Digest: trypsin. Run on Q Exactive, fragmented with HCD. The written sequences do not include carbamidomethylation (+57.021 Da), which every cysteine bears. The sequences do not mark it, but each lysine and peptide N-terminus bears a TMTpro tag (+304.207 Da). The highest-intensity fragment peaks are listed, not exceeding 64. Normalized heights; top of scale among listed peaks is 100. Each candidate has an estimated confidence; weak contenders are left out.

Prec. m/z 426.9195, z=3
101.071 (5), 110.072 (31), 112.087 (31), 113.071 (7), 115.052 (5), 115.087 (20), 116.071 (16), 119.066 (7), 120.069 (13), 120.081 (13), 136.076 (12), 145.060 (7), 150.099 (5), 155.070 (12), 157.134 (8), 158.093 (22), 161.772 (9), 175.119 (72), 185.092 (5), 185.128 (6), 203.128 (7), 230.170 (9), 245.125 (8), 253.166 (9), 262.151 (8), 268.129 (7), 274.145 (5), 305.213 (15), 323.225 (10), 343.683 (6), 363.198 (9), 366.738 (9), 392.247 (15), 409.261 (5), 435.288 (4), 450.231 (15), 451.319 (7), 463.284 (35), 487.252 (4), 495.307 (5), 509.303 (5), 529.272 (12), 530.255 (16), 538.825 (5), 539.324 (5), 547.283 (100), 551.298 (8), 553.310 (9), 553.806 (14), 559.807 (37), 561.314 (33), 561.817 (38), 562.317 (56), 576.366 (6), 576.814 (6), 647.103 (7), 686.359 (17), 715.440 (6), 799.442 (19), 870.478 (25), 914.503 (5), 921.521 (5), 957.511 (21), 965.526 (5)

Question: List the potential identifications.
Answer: {"SALRPSTSR": 0.99}

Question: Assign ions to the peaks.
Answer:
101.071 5 n/a
110.072 31 n/a
112.087 31 imm. R-NH3
113.071 7 n/a
115.052 5 n/a
115.087 20 n/a
116.071 16 n/a
119.066 7 n/a
120.069 13 n/a
120.081 13 n/a
136.076 12 n/a
145.060 7 n/a
150.099 5 n/a
155.070 12 n/a
157.134 8 int(AL-CO)
158.093 22 y_1-NH3
161.772 9 n/a
175.119 72 y_1
185.092 5 int(PS)
185.128 6 int(AL)
203.128 7 n/a
230.170 9 n/a
245.125 8 y_2-NH3
253.166 9 n/a
262.151 8 y_2
268.129 7 n/a
274.145 5 y_5++
305.213 15 tag ion
323.225 10 n/a
343.683 6 y_6-NH3++
363.198 9 y_3
366.738 9 b_4++
392.247 15 b_1
409.261 5 n/a
435.288 4 a_2
450.231 15 y_4
451.319 7 n/a
463.284 35 b_2
487.252 4 n/a
495.307 5 n/a
509.303 5 b_7++
529.272 12 y_5-H2O
530.255 16 y_5-NH3
538.825 5 n/a
539.324 5 n/a
547.283 100 y_5
551.298 8 n/a
553.310 9 n/a
553.806 14 n/a
559.807 37 n/a
561.314 33 n/a
561.817 38 n/a
562.317 56 n/a
576.366 6 b_3
576.814 6 n/a
647.103 7 n/a
686.359 17 y_6-NH3
715.440 6 b_4-NH3
799.442 19 y_7-NH3
870.478 25 y_8-NH3
914.503 5 n/a
921.521 5 n/a
957.511 21 n/a
965.526 5 n/a

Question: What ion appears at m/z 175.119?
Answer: The identity of the m/z 175.119 peak is y_1: the last residue (R), charge 1+.

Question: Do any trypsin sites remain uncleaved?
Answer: Zero missed sites.